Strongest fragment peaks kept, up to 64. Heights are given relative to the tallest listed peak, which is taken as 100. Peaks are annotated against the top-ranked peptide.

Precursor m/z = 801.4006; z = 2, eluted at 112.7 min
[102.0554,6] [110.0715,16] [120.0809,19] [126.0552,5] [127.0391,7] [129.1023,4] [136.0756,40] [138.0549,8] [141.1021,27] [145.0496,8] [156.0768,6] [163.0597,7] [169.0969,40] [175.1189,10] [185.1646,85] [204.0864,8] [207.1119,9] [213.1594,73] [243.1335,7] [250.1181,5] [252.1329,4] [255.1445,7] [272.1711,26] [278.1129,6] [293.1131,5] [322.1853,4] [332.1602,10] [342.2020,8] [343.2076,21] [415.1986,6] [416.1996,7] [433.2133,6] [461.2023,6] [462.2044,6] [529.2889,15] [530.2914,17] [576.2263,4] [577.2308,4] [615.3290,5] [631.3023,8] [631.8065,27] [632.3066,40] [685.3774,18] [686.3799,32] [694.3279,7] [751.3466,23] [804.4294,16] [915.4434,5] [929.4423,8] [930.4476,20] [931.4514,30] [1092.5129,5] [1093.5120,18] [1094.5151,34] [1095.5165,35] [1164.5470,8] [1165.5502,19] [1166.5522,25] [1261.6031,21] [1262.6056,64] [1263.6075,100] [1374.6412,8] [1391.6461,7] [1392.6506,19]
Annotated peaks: 102.0554 (immonium E), 136.0756 (immonium Y), 175.1189 (y1), 185.1646 (a2), 213.1594 (b2), 255.1445 (y2-NH3), 272.1711 (y2), 332.1602 (internal-PAY), 342.2020 (b3), 343.2076 (y3), 461.2023 (internal-EPAY), 529.2889 (y4), 576.2263 (internal-PAYED), 685.3774 (y6), 929.4423 (y8), 1092.5129 (y9)
Leading candidate: VLEPAYEDGVWAPR
Estimated confidence: confident
Modifications: none
Molecular formula: C74H108N18O22
Residues whose order the peaks leave open: V1-L2, P4-A5, E7-D8, G9-V10

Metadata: Sampled organism(s): Aedes aegypti aegypti. Experimental condition: material: eggshell from mature ovarian follicles; extract: 6 M guanidine hydrochloride extraction, gel band; time: 4 days after blood meal. The protease used was trypsin. Analysis was carried out on Q Exactive Plus.